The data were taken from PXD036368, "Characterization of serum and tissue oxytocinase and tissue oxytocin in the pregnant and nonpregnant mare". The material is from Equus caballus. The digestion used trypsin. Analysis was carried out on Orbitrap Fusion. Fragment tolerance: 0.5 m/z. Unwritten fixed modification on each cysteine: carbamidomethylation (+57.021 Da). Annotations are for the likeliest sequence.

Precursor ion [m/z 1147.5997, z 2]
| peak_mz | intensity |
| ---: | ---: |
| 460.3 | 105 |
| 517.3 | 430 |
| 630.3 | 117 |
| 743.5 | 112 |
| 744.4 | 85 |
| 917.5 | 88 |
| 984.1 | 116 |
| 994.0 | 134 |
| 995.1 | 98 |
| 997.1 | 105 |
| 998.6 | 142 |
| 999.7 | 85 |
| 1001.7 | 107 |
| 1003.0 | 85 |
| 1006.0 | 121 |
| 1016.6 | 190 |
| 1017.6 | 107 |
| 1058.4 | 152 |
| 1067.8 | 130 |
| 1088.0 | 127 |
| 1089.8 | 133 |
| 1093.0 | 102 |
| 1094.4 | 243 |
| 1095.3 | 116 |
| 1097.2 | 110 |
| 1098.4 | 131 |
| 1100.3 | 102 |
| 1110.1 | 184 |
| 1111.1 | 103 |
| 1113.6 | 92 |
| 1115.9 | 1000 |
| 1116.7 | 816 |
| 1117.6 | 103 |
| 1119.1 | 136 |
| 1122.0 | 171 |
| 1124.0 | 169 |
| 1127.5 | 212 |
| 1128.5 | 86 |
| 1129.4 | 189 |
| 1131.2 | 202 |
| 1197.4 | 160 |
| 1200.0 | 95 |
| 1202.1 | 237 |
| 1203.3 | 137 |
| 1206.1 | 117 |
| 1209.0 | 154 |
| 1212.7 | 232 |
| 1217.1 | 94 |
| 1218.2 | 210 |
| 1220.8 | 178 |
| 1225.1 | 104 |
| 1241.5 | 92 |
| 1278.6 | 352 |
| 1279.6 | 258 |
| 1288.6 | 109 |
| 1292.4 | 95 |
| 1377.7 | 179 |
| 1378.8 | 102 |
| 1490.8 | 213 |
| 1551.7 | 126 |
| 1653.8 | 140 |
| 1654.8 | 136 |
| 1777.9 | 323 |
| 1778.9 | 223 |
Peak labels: 460.3 y4+ | 517.3 y5+ | 630.3 y6+ | 743.5 y7+ | 917.5 b10+ | 998.6 b11-H2O+ | 999.7 b11-H2O+ 13C | 1016.6 b11+ | 1017.6 b11+ 13C | 1119.1 y21++ | 1278.6 y11+ | 1279.6 y11+ 13C | 1377.7 y12+ | 1378.8 y12+ 13C | 1490.8 y13+ | 1551.7 b15+ | 1653.8 y14+ | 1654.8 y14+ 13C | 1777.9 b17+ | 1778.9 b17+ 13C
Candidate: GSVAGVAVYLVYDQELLGPSEK (high, 90%)
Molecular formula: C104H164N24O34; Theoretical neutral mass: 2293.1842 Da; Error: +0.3 ppm; Cleavages seen: 9 of 21; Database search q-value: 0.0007; Protein match: MICOS complex subunit MIC13 (MICOS13, F6R4Q2); Location: 33-54; Protein's organism: Equus caballus; Precursor neutral mass: 2293.185 Da